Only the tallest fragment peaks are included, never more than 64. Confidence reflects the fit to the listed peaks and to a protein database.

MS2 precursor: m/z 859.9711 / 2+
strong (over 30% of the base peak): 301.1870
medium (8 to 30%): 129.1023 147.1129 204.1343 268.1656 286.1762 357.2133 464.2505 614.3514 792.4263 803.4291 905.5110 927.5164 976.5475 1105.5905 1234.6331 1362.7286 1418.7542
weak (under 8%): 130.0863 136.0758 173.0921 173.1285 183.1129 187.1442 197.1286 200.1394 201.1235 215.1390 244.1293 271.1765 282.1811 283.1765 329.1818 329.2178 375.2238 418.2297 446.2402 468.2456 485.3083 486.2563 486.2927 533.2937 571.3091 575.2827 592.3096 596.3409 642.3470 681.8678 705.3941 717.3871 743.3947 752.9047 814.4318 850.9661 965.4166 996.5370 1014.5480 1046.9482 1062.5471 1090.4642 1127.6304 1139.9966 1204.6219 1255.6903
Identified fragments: 129.1023 y1-H2O, 130.0863 y1-NH3, 136.0758 imm Y, 147.1129 y1, 173.0921 internal-TA, 173.1285 internal-LS-CO, 183.1129 internal-LS-H2O, 187.1442 a2, 197.1286 b2-H2O, 200.1394 internal-AK, 201.1235 internal-LS, 204.1343 y2, 215.1390 b2, 244.1293 internal-TAA, 268.1656 b3-H2O, 271.1765 internal-AAK, 283.1765 y3-H2O, 286.1762 b3, 301.1870 y3, 329.1818 internal-AKE, 329.2178 a4, 357.2133 b4, 446.2402 y4-H2O, 464.2505 y4, 485.3083 b5, 575.2827 y5-NH3, 592.3096 y5, 596.3409 b6-H2O, 614.3514 b6, 681.8678 y12²⁺, 705.3941 y6, 717.3871 y13²⁺, 743.3947 b7, 752.9047 y14²⁺, 792.4263 y7, 803.4291 y15²⁺, 814.4318 b8, 850.9661 precursor-H2O²⁺, 905.5110 y8, 927.5164 b9, 976.5475 y9, 996.5370 b10-H2O, 1014.5480 b10, 1105.5905 y10, 1127.6304 b11, 1234.6331 y11, 1255.6903 b12, 1362.7286 y12, 1418.7542 b13
Leading candidate: ITAAKEEALSLQYPGK (confidence 99%)
Mods: none
Molecular formula: C77H127N19O25
Monoisotopic mass: 1717.9251 Da
Error: +1.5 ppm
Share of listed intensity explained: 89%
Source protein: RND efflux system, periplasmic fusion protein CmeA (SMUL_0829, A0AA86AM20)
Position in protein: 47-62
Order not fixed by the main ion series: none

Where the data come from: The study's record names Sulfurospirillum multivorans and Sulfurospirillum cavolei NBRC 109482. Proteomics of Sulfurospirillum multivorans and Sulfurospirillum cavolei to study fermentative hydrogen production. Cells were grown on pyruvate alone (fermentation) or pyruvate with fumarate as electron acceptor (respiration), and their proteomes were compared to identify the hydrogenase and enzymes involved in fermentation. Recorded for this sample: material: cells; extract: crude extract, short SDS gel cleanup. Cleaved with trypsin. Instrument: Orbitrap Fusion; fragmentation: HCD.